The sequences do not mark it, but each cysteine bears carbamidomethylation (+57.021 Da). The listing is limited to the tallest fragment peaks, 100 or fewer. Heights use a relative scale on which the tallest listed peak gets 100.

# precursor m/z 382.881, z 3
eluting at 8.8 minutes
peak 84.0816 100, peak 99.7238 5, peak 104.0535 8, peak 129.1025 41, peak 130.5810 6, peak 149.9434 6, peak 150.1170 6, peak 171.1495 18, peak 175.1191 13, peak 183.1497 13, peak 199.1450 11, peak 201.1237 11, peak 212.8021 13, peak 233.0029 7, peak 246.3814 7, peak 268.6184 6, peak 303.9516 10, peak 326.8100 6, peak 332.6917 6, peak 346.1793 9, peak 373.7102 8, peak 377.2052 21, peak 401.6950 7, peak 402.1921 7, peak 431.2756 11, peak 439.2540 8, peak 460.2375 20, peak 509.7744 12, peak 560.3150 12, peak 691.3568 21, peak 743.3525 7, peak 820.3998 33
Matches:
- KVVEMEQKR, probability 99%
Molecular formula: C48H87N15O15S
Theoretical neutral mass: 1145.6227 Da
Matched intensity: 60%
Neutral mass: 1145.621 Da
Peak annotations: imm K-17 84.0816, imm M 104.0535, y1 175.1191, y5(2+) 346.1793, prec-17(3+) 377.2052, y6-18(2+) 401.6950, y6-17(2+) 402.1921, y3 431.2756, b4-17 439.2540, y7(2+) 460.2375, y8(2+) 509.7744, y4 560.3150, y5 691.3568, y6 820.3998

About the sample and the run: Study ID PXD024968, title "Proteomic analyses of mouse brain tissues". The sample originates from Mus musculus. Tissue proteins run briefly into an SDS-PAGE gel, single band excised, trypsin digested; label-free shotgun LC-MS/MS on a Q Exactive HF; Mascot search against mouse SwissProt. The protease used was trypsin. The measurements used Q Exactive HF as the mass spectrometer and HCD for fragmentation.